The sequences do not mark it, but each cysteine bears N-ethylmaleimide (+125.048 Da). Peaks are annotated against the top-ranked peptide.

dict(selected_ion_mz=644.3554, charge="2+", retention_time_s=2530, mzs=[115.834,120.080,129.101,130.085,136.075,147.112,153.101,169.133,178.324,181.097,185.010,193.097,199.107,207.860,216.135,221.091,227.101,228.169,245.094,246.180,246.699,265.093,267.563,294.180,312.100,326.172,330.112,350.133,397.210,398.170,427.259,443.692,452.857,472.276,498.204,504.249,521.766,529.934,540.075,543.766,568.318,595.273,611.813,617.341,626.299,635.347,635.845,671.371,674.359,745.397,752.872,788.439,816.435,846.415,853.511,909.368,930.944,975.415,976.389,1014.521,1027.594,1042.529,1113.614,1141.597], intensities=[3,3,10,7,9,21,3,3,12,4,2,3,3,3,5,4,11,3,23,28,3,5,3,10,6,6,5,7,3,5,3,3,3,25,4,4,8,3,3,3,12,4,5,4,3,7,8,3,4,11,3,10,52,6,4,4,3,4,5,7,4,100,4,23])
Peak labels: y1 +K at 147.112, y2 +V at 246.180, y4 +PE at 472.276, y7 +GAA at 671.371, b5 at 617.341, b6 +G at 674.359, b7 +A at 745.397, b8 +A at 816.435, b10 +PE at 1042.529, b10^2 at 521.766, b11 +V at 1141.597, y1-H2O at 129.101, y1-NH3 at 130.085, y2-H2O at 228.169, a8 at 788.439, prec-H2O^2 at 635.347, prec-NH3^2 at 635.845, int PE-CO at 199.107, int PE at 227.101, int PEV at 326.172, int APEV at 397.210, F immonium at 120.080
Sequence: RFAELGAAPEVK 99%
Modifications: none; Calculated monoisotopic mass: 1286.6983 Da; Backbone bonds with an ion: 6 of 11; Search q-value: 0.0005; Neutral mass: 1286.696 Da

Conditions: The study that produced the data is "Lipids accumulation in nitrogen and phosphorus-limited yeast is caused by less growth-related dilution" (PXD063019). Species in the dataset: Yarrowia lipolytica and Rhodotorula toruloides. Experimental condition: strain: IFO0880; material: cells; method: label-free data-dependent acquisition, Orbitrap Fusion Lumos. The enzyme used for digestion was trypsin. Acquired with HCD fragmentation.